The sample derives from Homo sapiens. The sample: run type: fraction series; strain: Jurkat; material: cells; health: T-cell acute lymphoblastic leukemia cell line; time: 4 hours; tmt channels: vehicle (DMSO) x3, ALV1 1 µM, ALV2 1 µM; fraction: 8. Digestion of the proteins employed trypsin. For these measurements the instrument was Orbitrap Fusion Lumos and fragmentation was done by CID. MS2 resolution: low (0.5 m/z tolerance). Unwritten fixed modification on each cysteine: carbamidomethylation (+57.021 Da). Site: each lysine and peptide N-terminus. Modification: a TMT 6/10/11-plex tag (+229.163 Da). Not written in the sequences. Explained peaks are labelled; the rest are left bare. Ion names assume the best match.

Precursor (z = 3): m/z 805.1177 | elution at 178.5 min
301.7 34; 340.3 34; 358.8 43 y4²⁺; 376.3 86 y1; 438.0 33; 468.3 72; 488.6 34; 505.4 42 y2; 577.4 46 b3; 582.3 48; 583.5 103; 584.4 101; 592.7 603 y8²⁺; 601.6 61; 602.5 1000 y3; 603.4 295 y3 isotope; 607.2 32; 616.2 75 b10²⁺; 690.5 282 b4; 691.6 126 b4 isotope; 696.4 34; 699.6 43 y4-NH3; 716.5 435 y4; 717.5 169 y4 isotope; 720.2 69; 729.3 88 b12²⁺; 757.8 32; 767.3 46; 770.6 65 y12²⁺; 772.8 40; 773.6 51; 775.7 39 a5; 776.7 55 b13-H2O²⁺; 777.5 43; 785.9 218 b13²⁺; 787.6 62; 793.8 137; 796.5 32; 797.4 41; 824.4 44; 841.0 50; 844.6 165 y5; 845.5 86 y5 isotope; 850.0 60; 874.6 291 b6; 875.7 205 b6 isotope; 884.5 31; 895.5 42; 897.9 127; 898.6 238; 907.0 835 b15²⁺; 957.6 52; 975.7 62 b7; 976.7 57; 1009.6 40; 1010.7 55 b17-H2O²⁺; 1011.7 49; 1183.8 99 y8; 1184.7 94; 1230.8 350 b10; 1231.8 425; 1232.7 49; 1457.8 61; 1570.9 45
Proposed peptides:
1) ALYLIATN[-17.0265]GTPELQNPEK: 70%
2) another sequence or form: 30%
Observed mass: 2412.331 Da